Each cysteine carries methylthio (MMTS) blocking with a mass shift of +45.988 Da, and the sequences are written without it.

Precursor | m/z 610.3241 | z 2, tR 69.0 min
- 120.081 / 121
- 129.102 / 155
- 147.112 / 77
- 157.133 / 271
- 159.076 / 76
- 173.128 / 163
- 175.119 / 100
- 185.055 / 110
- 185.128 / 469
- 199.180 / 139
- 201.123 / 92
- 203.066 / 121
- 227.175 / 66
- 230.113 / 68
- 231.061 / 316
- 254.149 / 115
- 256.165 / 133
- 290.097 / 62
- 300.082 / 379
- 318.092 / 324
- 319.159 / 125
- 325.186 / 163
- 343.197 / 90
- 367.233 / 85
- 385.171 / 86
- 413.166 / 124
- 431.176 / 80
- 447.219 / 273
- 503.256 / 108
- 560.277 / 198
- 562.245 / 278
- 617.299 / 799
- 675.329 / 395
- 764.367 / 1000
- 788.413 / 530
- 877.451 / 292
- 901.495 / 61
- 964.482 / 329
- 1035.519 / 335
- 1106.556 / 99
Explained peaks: 175.119: y1 +R, 503.256: y5, 560.277: y6 +G, 617.299: y7 +G, 764.367: y8 +F, 877.451: y9 +L, 964.482: y10 +S, 1035.519: y11 +A, 1106.556: y12 +A, 185.128: b2 +LA, 256.165: b3 +A, 343.197: b4 +S, 325.186: b4-H2O, 157.133: a2, 159.076: internal AS, 173.128: internal SL-CO, 201.123: internal SL, 230.113: internal AAS, 120.081: immonium F
Call: LAASLFGGPSGSR, confident
Mods: none; Molecular formula: C53H86N16O17; Monoisotopic mass: 1218.6357 Da; Bond coverage: 9 of 12; Order taken from the database: P9-S12
Probably mixed in: DDSIILDGAGDK (2+, m/z 609.80): 147.112: y1, 231.061: b2, 318.092: b3, 319.159: y3, 431.176: b4, 447.219: y5, 562.245: y6, 675.329: y7, 788.413: y8, 901.495: y9

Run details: Species of origin: Marchantia polymorpha. Enzymatic digestion was performed using trypsin. MS/MS on Orbitrap Exploris 480, fragmentation by HCD.